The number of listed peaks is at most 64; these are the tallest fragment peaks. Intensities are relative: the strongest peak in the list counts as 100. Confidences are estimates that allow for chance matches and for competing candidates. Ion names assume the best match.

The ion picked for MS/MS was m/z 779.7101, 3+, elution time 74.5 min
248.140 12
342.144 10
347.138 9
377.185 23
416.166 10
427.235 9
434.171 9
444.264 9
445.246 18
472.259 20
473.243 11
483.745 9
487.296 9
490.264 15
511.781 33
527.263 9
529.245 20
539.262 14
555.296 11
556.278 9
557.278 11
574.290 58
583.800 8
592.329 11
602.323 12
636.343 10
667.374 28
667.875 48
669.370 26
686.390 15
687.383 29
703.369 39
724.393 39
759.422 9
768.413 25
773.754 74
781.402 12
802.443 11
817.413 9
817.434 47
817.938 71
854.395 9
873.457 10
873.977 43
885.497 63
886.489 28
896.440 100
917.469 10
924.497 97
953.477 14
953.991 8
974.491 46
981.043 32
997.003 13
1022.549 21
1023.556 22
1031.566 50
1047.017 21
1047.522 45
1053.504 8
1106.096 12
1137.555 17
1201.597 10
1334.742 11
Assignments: 487.296 is y4, 602.323 is y5, 703.369 is y6, 802.443 is y7, 917.469 is y8, 974.491 is y9, 1137.555 is y10, 636.343 is b7, 483.745 is b10^2, 1053.504 is b11, 527.263 is b11^2
Best hit: GIGHASIGC(cam)LSFYGDVTDALQR, probability 90%
Modified residues: carbamidomethylation on C9
Molecular formula: C101H157N29O33S
Mass error: -5.8 ppm
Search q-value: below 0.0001

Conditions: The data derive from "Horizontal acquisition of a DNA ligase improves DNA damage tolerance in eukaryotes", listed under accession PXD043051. Organism: Adineta vaga. Experimental condition: material: whole animal soluble protein extract. The sample was digested using trypsin. The experiment used timsTOF Pro as its mass spectrometer.